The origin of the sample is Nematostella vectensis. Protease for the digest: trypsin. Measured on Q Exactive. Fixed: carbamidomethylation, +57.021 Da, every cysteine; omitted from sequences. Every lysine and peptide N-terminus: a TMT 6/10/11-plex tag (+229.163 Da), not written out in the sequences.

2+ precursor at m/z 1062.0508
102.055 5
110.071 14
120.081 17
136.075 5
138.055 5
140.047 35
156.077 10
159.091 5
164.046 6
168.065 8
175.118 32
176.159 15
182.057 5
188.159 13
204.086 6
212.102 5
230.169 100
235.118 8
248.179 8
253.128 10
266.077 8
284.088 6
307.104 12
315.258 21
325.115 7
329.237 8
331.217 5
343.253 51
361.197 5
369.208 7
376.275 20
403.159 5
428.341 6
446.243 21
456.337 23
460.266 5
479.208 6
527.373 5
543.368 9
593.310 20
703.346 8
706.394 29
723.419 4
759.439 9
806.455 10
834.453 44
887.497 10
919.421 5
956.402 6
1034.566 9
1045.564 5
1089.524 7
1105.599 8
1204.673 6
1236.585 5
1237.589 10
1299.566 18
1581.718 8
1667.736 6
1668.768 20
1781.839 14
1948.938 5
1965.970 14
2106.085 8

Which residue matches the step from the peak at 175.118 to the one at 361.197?
Gap of 186.079 observed, consistent with residue mass 186.079 for tryptophan (W).

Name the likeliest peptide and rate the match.
LISSEQFAVSENEVWR (0.99)

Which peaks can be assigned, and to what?
102.055,Imm-E
120.081,Imm-F
159.091,Imm-W
175.118,y(1)
230.169,whole tag
315.258,a(1)
343.253,b(1)
361.197,y(2)
428.341,a(2)
456.337,b(2)
460.266,y(3)
543.368,b(3)
703.346,y(5)
759.439,b(5)
887.497,b(6)
919.421,y(7)
1034.566,b(7)
1089.524,y(9)
1105.599,b(8)
1204.673,b(9)
1236.585,y(10)
1667.736,y(14)

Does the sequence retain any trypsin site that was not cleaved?
The peptide contains none.